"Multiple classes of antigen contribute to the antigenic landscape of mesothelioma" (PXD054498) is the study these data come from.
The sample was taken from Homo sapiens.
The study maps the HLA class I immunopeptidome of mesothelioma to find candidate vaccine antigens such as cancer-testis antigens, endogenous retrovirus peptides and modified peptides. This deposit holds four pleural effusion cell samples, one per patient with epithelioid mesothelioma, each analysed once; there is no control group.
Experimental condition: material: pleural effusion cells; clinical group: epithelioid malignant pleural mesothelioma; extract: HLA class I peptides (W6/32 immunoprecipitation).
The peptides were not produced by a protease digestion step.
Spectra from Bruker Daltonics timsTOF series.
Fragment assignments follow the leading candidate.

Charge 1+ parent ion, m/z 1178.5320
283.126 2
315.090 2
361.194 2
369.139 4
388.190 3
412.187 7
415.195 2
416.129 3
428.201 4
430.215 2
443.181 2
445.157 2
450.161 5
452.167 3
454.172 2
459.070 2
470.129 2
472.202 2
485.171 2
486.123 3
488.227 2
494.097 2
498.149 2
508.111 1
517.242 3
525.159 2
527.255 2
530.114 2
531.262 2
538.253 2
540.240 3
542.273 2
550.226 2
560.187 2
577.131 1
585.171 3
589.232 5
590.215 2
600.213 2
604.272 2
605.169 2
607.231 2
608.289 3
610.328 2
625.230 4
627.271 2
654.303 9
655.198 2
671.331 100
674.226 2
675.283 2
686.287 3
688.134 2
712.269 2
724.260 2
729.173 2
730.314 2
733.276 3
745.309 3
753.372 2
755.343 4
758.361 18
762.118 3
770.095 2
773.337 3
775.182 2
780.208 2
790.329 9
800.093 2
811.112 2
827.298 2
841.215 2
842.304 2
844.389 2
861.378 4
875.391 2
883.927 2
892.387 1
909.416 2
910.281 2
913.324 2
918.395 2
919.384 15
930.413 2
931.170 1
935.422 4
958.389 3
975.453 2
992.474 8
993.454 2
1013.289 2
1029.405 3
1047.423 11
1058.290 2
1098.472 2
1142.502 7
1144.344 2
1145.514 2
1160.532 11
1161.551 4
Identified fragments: 517.24 y4, 671.33 y6 +PG, 758.36 y7 +S, 992.47 y9 +FS, 790.33 b8, 919.38 b9 +E, 1047.42 b10 +Q, 654.30 y6-17, 975.45 y9-17, 1029.41 b10-18, 1160.53 prec-18, 443.18 GQEQ internal, 540.24 PGQEQ internal, 1161.55 prec-18+i
Assignment: GEFSSPGQEQL
ID confidence: 98%
Other contenders: none
PTMs: none
Calculated mass: 1177.5251 Da
Precursor mass error: -0.3 ppm
Intensity explained: 50%
Order not fixed by the main ion series: G1-E2, F3-S4, P6-G7